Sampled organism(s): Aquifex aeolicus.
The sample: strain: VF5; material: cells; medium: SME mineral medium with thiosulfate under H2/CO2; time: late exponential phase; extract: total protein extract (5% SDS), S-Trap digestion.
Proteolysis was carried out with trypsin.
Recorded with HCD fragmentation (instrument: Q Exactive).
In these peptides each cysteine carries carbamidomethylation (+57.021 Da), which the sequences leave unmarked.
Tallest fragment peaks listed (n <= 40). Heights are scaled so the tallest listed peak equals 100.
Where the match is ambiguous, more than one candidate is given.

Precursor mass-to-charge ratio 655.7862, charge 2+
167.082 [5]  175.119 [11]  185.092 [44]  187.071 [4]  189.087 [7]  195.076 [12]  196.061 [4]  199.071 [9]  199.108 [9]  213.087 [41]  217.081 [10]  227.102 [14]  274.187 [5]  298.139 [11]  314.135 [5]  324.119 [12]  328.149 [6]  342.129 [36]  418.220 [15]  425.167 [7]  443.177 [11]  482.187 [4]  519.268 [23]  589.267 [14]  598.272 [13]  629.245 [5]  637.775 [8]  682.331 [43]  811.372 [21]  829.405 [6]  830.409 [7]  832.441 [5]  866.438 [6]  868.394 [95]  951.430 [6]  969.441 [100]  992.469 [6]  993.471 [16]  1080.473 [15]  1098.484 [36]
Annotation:
m/z 175.119: y1 +R
m/z 418.220: y3 +GW
m/z 519.268: y4 +T
m/z 682.331: y5 +Y
m/z 811.372: y6 +E
m/z 868.394: y7 +G
m/z 969.441: y8 +T
m/z 1098.484: y9 +E
m/z 598.272: y10 2+ +P
m/z 213.087: b2 +DP
m/z 342.129: b3 +E
m/z 443.177: b4 +T
m/z 629.245: b6 +GE
m/z 951.430: y8-H2O
m/z 1080.473: y9-H2O
m/z 589.267: y10-H2O 2+
m/z 195.076: b2-H2O
m/z 324.119: b3-H2O
m/z 425.167: b4-H2O
m/z 482.187: b5-H2O
m/z 185.092: a2
m/z 314.135: a3
m/z 187.071: internal GE
m/z 199.108: internal PE-CO
m/z 227.102: internal PE
m/z 328.149: internal PET
Top hit: DPETGEYTGWR
Est. probability: 99%
Lower-ranked matches: none close
Modifications: none; Formula: C57H79N15O21; Matched intensity: 85%; Source protein: Uncharacterized lipoprotein aq_1262 (aq_1262, O67301); Measured neutral mass: 1309.558 Da; Order not shown by the fragments: G9-W10